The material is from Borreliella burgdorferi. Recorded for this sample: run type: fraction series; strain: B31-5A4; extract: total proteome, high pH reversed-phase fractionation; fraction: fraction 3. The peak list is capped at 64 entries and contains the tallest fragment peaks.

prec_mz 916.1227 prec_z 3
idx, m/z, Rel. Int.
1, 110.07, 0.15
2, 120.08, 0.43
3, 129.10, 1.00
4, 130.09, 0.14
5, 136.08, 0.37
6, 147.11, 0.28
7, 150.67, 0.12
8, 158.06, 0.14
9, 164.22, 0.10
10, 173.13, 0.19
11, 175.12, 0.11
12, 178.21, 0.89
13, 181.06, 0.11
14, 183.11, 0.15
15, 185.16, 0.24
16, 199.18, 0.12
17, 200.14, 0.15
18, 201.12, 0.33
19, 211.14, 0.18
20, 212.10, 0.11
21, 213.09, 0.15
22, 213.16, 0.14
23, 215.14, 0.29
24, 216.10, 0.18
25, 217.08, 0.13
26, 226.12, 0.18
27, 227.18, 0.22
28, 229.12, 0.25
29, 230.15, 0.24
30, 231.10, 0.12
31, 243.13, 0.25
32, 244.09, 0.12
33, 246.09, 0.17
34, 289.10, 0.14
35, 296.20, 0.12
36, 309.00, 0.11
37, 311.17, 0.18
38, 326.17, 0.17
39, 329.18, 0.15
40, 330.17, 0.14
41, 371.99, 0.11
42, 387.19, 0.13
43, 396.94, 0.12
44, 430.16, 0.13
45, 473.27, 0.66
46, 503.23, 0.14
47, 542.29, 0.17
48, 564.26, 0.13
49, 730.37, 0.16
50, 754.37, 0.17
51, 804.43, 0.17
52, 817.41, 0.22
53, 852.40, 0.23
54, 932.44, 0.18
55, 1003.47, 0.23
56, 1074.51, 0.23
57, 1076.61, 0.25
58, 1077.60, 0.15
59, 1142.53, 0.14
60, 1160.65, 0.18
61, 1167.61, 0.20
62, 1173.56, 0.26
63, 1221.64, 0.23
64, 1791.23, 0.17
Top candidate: no peptide assigned
Precursor neutral mass: 2745.346 Da